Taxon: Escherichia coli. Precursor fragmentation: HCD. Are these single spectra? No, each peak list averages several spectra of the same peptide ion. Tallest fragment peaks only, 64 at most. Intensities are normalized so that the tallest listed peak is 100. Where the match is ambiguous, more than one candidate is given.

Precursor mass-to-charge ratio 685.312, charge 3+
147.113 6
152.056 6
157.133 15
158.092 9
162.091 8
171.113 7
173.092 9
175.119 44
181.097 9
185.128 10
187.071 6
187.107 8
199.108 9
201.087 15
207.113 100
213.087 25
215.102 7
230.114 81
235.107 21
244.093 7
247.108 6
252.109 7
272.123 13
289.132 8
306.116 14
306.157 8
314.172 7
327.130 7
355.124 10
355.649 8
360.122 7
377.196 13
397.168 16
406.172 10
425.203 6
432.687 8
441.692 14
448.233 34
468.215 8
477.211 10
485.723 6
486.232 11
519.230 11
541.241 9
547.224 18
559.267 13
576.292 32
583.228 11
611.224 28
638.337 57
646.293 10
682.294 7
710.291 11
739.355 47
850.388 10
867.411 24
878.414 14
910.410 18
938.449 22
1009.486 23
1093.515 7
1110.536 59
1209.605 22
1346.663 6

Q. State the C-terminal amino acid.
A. R, arginine.

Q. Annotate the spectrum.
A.
175.119,y1
306.157,y2
377.196,y3
448.233,y4
576.292,y5
739.355,y6
867.411,y7
938.449,y8
1009.486,y9
1110.536,y10
1209.605,y11
1346.663,y12
910.410,y16^2+
235.107,b2
158.092,y1-NH3
289.132,y2-NH3
559.267,y5-NH3
850.388,y7-NH3
1093.515,y10-NH3
878.414,y16-CH4SO^2+
207.113,a2
173.092,int TA
213.087,int PD
252.109,int NH
360.122,int PDM(+15.99)
611.224,int PDM(+15.99)NH
710.291,int PDM(+15.99)NHV

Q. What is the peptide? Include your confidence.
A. {"YAPDM(+15.99)NHVTAAQYQAAMR": 0.98}

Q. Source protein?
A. Cytochrome bd-II ubiquinol oxidase subunit 1 (appC, P26459), residues 360 to 377.

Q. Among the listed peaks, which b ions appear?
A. b2.

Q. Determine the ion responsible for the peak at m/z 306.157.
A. At m/z 306.157: y2, corresponding to the last 2 residues (MR), charge 1+.